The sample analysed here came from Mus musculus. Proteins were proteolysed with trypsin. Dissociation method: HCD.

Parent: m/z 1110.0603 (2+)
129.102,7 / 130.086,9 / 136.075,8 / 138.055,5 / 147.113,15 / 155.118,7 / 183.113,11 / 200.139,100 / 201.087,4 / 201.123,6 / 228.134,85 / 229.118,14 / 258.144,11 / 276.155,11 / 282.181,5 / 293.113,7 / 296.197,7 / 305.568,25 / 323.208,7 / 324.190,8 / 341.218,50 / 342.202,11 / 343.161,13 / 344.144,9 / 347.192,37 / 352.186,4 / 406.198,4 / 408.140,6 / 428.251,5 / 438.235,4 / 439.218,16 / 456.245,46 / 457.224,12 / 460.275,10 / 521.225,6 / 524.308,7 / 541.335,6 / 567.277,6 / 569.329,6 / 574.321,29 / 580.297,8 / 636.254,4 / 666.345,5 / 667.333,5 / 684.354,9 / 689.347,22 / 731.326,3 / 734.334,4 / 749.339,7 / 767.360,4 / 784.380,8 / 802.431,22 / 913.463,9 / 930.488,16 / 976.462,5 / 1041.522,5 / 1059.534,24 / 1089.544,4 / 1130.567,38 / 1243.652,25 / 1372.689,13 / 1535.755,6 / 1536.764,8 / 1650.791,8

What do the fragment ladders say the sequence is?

With m/z 1110.0603 and charge 2+, the precursor has a neutral mass of 2218.106 Da.

y fragments, read from the C-terminus, starting with one water and one proton (19.018):
y1 147.113: +128.095 = K
y2 276.155: +129.042 = E
y3 347.192: +71.037 = A
y4 460.275: +113.083 = L/I
y5 574.321: +114.046 = N
y6 689.347: +115.026 = D
y7 802.431: +113.084 = L/I
y8 930.488: +128.057 = Q
y9 1059.534: +129.046 = E
y10 1130.567: +71.033 = A
y11 1243.652: +113.085 = L/I
y12 1372.689: +129.037 = E
y13 1535.755: +163.066 = Y
y14 1650.791: +115.036 = D
Spacing between the final y ion and MH+: 568.32 = an unassigned stretch

b-ion ladder, read starting at the N-terminus, from a single proton (1.007):
b2 228.134: +227.127 = a mass that would fit A + R, or L/I + N, or Q + V
b3 341.218: +113.084 = L/I
b4 456.245: +115.027 = D
b5 569.329: +113.084 = L/I
b6 684.354: +115.025 = D
b8 976.462: +292.108 = a mass that would fit E + Y
b9 1089.544: +113.082 = L/I

Putting the steps together: (227.127 Da)LDLDYELAEQLDNLAEK. This is not a full sequence. L stands for leucine or isoleucine, which have the same mass.

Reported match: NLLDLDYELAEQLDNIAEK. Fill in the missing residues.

- NL: calculated 227.127, observed 227.127
Its calculated mass is 2218.101 Da, and the precursor gives 2218.106.

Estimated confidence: 99%
Matched peaks:
a2: 200.139
b2: 228.134
b3: 341.218
b4: 456.245
y10: 1130.567
y3: 347.192
y5: 574.321
y11: 1243.652
y9: 1059.534
y6: 689.347
y7: 802.431
y8: 930.488
b4-NH3: 439.218
y1: 147.113
internal-LD: 229.118
internal-LDN: 343.161
y12: 1372.689
internal-LLD: 342.202
y2: 276.155
y2-H2O: 258.144
y4: 460.275
y8-NH3: 913.463
b6: 684.354
y1-NH3: 130.086
internal-DLD: 344.144
y14: 1650.791
b3-NH3: 324.190
Imm-Y: 136.075
y13 iso1: 1536.764
y1-H2O: 129.102
internal-YE: 293.113
b3-H2O: 323.208
a5: 541.335
internal-LDYE: 521.225
y13: 1535.755
internal-LD-CO: 201.123
internal-DYE: 408.140
b5: 569.329
y9-H2O: 1041.522
b8: 976.462
a4: 428.251
b6-H2O: 666.345
b6-NH3: 667.333
b4-H2O: 438.235
b9: 1089.544
internal-YEL: 406.198
internal-AE: 201.087